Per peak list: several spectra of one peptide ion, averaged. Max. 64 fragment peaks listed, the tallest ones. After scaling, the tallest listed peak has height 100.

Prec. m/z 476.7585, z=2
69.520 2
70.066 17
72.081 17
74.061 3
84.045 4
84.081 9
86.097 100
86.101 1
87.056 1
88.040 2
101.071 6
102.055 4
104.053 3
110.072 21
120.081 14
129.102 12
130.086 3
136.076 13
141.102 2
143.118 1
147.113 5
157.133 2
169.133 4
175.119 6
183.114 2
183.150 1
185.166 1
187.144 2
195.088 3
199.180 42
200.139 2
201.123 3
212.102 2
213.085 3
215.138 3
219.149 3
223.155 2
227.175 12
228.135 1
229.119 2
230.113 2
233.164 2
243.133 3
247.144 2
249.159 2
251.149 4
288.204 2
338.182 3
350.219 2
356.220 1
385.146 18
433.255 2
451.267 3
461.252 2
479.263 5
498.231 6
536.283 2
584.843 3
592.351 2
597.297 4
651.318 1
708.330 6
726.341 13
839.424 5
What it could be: {"LLEVLHGN[Deamidated]G": 0.99}
Molecular formula: C42H69N11O14; Explained intensity: 65%; Bonds covered: 5 of 8; Protein match: 8-amino-7-oxononanoate synthase (bioF, P12998)
Marked peaks: imm. V at 72.081, imm. E-H2O at 84.045, imm. L/I at 86.097, imm. E at 102.055, imm. H at 110.072, int(HG) at 195.088, a(2) at 199.180, int(EV-CO) at 201.123, int(LE-CO) at 215.138, int(LH-CO) at 223.155, b(2) at 227.175, int(EV) at 229.119, int(LE) at 243.133, int(LH) at 251.149, int(VLH) at 350.219, b(3) at 356.220, y(4) at 385.146, int(EVLH) at 479.263, y(5) at 498.231, y(6) at 597.297, y(7)-H2O at 708.330, y(7) at 726.341, y(8) at 839.424

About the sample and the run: Sample origin: Escherichia coli. The spectra were recorded with HCD fragmentation.